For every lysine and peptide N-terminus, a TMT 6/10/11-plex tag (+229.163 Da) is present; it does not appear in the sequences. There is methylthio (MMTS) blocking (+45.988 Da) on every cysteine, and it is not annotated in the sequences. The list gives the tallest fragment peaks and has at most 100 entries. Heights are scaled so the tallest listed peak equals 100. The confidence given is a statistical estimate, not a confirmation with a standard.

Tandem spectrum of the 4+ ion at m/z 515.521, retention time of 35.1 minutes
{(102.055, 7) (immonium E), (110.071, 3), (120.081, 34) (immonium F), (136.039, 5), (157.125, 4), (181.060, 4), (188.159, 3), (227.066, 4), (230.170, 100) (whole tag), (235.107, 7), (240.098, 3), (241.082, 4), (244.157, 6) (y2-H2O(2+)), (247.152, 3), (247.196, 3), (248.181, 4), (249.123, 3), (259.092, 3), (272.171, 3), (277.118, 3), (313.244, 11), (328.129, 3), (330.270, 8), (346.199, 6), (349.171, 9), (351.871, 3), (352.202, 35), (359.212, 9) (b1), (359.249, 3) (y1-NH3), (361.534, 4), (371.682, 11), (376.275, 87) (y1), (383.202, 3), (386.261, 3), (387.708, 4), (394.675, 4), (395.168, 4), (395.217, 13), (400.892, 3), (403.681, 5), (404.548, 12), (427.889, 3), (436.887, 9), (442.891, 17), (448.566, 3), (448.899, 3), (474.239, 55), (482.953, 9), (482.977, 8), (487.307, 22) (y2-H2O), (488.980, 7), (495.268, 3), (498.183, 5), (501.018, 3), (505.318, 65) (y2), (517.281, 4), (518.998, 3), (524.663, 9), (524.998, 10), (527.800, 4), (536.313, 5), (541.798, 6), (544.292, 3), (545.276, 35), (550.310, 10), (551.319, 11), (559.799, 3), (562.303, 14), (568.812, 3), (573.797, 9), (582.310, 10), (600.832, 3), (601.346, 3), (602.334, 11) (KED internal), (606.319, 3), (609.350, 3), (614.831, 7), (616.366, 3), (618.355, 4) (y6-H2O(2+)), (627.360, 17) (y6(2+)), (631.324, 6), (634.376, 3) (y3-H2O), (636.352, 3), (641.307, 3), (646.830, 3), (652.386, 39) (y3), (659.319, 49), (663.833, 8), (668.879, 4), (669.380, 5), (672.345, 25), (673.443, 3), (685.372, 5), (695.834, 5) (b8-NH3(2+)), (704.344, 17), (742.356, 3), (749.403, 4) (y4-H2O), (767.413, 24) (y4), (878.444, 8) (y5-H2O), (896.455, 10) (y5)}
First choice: EMANMKEDFEK [0.90]
PTMs: only the fixed ones
Explained intensity: 43%
Backbone bonds with an ion: 7 of 10
Organism: Mus musculus
Measured neutral mass: 2058.055 Da

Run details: Organism(s): Mus musculus. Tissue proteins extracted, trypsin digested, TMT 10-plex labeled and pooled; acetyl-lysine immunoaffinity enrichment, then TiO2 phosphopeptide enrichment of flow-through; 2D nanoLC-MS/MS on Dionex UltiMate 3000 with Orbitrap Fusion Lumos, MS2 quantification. Conditions of this sample: strain: C57BL/6J; material: quadriceps muscle; extract: TiO2 phosphopeptide enrichment (acetyl-lysine flow-through); sex: male; mixed groups: young, aged, aged + Corylin, pooled reference. Digestion enzyme: trypsin. The measurements were made on Orbitrap Fusion Lumos.